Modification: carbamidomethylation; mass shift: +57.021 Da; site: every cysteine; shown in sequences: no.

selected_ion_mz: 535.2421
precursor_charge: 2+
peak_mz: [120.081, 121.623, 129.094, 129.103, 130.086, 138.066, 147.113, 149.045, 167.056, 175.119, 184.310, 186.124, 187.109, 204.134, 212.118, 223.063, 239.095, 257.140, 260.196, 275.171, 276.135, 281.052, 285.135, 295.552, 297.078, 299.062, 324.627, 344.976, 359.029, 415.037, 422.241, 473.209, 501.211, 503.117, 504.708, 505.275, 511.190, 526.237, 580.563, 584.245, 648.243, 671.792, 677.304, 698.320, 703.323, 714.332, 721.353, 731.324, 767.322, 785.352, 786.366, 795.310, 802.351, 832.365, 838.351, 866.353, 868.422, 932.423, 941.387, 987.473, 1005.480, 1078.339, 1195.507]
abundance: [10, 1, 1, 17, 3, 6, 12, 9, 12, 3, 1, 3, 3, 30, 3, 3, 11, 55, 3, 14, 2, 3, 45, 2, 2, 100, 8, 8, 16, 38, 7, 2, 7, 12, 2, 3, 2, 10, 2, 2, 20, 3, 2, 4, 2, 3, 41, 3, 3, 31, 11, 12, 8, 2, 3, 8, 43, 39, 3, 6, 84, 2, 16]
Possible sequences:
  HFSEM[Oxidation]FAGK	very strong
Modifications: oxidation on M5; Calculated monoisotopic mass: 1068.4699 Da; Precursor error: -0.2 ppm; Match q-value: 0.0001; Protein match: Hydroxysteroid dehydrogenase-like protein 2 (LOC113494723, A0A7E5VKX6)
Peak labels: imm(F) 120.081, y1-H2O+ 129.103, y1-NH3+ 130.086, y1+ 147.113, y2-H2O+ 186.124, y2-NH3+ 187.109, y2+ 204.134, a2+ 257.140, y3+ 275.171, internal FAG 276.135, b2+ 285.135, b5++ 324.627, y4+ 422.241, b4+ 501.211, y5-CH4SO+ 505.275, internal FSEM[Oxidation] 511.190, parent-H2O++ 526.237, b5-CH4SO+ 584.245, b5+ 648.243, y6+ 698.320, y7-CH4SO+ 721.353, a6+ 767.322, y7+ 785.352, b6+ 795.310, b7-CH4SO+ 802.351, a7+ 838.351, b7+ 866.353, y8-CH4SO+ 868.422, y8+ 932.423

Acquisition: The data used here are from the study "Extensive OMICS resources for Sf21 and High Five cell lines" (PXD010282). Species in the dataset: Spodoptera frugiperda and Trichoplusia ni. Recorded for this sample: strain: High Five; material: cells; extract: tryptic peptides, high pH reversed-phase prefractionated; method: MaxQuant Andromeda peak list, HCD FTMS. Digest: trypsin. Where isotope peaks gave a fragment's charge, it was converted to its singly charged m/z.